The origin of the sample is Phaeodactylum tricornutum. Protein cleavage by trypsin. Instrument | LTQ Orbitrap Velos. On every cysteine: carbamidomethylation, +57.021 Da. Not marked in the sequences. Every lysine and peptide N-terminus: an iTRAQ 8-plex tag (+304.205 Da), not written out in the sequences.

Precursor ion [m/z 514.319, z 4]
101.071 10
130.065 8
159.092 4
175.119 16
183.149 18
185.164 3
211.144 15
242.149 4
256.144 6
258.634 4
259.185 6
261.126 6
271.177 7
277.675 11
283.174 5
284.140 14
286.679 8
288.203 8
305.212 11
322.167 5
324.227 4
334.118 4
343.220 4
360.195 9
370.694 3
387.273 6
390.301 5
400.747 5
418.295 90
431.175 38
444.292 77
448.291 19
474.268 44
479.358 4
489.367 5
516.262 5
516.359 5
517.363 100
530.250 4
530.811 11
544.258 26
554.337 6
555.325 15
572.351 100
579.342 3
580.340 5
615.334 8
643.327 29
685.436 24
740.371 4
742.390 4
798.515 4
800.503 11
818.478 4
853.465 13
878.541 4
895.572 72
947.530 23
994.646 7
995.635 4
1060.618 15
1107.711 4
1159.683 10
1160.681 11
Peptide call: IVPWM[Oxidation]IVPLIQGVLR (prob. 0.99)
Molecular formula: C91[13C]7H164N23[15N]O21S
Theoretical neutral mass: 2053.2429 Da
Protein's organism: Phaeodactylum tricornutum
Precursor neutral mass: 2053.247 Da
Fragment annotation:
* 101.07 = Imm-Q
* 159.09 = Imm-W
* 175.12 = y1
* 183.15 = internal PL-CO
* 211.14 = internal PL
* 242.15 = internal IQ
* 256.14 = internal PW-CO
* 261.13 = internal M[Oxidation]I
* 271.18 = y2-NH3
* 284.14 = internal PW
* 286.68 = y5++
* 288.20 = y2
* 305.21 = intact tag
* 324.23 = internal PLI
* 343.22 = y6++
* 360.20 = internal M[Oxidation]IV
* 387.27 = y3
* 390.30 = a1
* 418.30 = b1
* 431.18 = internal PWM[Oxidation]
* 444.29 = y4
* 448.29 = y8++
* 489.37 = a2
* 517.36 = b2
* 544.26 = internal PWM[Oxidation]I
* 555.33 = y5-NH3
* 572.35 = y5
* 643.33 = internal PWM[Oxidation]IV
* 685.44 = y6
* 798.52 = y7
* 800.50 = b4
* 878.54 = y8-NH3
* 895.57 = y8
* 947.53 = b5
* 994.65 = y9
* 1060.62 = b6
* 1107.71 = y10
* 1159.68 = b7
* 1160.68 = b7 13C